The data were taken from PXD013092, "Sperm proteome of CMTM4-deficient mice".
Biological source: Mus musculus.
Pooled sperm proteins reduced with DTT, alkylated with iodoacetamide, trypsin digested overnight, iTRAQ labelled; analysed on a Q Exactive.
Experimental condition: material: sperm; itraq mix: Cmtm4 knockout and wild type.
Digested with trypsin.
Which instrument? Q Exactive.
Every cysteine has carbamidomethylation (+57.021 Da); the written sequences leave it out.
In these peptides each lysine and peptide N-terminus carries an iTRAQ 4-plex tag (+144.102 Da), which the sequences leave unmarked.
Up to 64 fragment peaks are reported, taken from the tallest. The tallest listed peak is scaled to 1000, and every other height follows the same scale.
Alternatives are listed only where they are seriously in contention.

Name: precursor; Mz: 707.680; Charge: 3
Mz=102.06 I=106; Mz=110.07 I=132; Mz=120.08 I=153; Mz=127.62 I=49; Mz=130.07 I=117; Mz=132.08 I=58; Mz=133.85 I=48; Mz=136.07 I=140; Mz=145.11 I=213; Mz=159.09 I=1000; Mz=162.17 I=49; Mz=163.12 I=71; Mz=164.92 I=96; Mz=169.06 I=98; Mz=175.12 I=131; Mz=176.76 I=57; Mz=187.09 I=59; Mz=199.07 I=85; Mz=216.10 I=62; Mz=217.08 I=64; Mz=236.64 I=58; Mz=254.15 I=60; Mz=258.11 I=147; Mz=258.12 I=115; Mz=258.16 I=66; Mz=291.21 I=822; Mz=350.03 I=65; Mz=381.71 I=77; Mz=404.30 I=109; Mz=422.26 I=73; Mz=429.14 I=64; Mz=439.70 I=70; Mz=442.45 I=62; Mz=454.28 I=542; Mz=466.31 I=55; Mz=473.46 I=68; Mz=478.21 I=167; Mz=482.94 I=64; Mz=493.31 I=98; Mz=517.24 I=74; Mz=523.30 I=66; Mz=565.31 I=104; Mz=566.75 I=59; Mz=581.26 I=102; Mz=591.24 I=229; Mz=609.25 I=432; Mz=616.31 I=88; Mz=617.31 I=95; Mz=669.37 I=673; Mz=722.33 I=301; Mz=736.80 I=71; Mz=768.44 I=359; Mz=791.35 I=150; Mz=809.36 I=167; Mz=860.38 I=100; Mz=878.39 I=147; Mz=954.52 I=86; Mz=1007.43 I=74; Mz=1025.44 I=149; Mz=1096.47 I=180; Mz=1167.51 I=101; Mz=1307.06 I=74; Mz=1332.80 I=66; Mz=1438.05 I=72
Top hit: MDSMLSSEAAWVSQYK (confidence 99%)
Calculated monoisotopic mass: 2120.0162 Da; Bond coverage: 11 of 15; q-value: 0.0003; Protein: RAD50-interacting protein 1 (Rint1, Q8BZ36); Species: Mus musculus; Observed mass: 2120.018 Da; Order not shown by the fragments: M1-S3, S7-E8, S13-Q14
Peak labels:
102.06,immonium E
136.07,immonium Y
145.11,intact tag
159.09,immonium W
199.07,internal SE-H2O
216.10,internal SQ
217.08,internal SE
258.12,internal AW
291.21,y1
454.28,y2
478.21,b3
565.31,y3-NH3
581.26,a4
591.24,b4-H2O
609.25,b4
669.37,y4
722.33,b5
768.44,y5
791.35,b6-H2O
809.36,b6
878.39,b7-H2O
954.52,y6
1007.43,b8-H2O
1025.44,b8
1096.47,b9
1167.51,b10